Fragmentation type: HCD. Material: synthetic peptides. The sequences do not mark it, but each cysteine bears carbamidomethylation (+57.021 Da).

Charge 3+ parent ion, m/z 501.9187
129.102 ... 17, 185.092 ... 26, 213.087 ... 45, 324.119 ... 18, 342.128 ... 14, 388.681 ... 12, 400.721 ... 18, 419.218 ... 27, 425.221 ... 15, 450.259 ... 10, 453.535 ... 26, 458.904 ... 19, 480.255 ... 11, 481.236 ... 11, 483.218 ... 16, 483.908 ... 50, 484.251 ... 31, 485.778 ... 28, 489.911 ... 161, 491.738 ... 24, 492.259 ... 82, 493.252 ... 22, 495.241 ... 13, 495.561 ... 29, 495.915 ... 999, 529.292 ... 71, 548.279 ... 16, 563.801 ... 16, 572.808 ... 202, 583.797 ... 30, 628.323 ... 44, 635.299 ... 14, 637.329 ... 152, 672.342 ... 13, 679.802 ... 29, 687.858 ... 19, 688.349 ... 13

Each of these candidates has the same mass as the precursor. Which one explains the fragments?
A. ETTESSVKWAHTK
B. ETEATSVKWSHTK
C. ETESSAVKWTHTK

Answer: C (ETESSAVKWTHTK).

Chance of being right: 99%
Assignments:
672.342 → y5
400.721 → y6^2+
450.259 → y7^2+
485.778 → y8^2+
529.292 → y9^2+
572.808 → y10^2+
637.329 → y11^2+
425.221 → y11^3+
687.858 → y12^2+
458.904 → y12^3+
129.102 → y1-18
563.801 → y10-18^2+
628.323 → y11-18^2+
213.087 → b2-18
342.128 → b3-18
495.915 → parent-18^3+